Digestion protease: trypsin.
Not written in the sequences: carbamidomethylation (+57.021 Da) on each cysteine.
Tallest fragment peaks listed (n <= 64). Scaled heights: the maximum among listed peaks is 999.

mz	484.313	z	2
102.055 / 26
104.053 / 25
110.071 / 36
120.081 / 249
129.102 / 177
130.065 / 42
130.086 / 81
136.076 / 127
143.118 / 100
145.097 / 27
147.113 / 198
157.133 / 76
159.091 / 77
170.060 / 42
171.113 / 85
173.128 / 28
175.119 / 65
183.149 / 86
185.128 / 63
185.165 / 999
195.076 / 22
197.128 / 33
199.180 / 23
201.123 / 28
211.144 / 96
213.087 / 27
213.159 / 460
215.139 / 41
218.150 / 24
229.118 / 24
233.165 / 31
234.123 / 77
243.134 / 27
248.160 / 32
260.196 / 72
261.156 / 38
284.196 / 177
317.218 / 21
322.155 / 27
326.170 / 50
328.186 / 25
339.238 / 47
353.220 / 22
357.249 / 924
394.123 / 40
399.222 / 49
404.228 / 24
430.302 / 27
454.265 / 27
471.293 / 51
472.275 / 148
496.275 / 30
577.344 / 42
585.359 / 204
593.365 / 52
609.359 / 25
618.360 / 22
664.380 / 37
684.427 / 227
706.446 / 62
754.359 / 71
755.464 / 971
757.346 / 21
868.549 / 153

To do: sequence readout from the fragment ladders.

The uncharged mass of the precursor at m/z 484.313 (2+) is 966.611 Da.

y series, C-terminal residue first, counted from water plus a proton (19.018):
y1 147.113: +128.095 = K
y2 260.196: +113.083 = L/I
y3 357.249: +97.053 = P
y4 472.275: +115.026 = D
y5 585.359: +113.084 = L/I
y6 684.427: +99.068 = V
y7 755.464: +71.037 = A
y8 868.549: +113.085 = L/I
End of the y ladder to MH+: 99.07 = V

Series: b; read from: N-terminus; start: a proton (1.007):
b2 213.159: +212.152 = perhaps L/I + V (order unknown)
b3 284.196: +71.037 = A

With a calculated mass of 966.611 Da, VLAVLDPLK is the matched peptide. The steps do not tell L from I, so the letters chosen there are not shown by the ladders.

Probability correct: 99%
Peak assignments:
y1-H2O	129.102
y1-NH3	130.086
internal AV-CO	143.118
y1	147.113
internal LA-CO	157.133
internal AV	171.113
internal PL-CO	183.149
internal LA	185.128
a2	185.165
internal LD-CO	201.123
internal PL	211.144
internal DP	213.087
b2	213.159
internal LD	229.118
y2	260.196
b3	284.196
internal LDP	326.170
internal VLD	328.186
y3-H2O	339.238
y3	357.249
internal AVLD	399.222
y4-H2O	454.265
y4	472.275
y5	585.359
b6-H2O	593.365
y6	684.427
y7	755.464
y8	868.549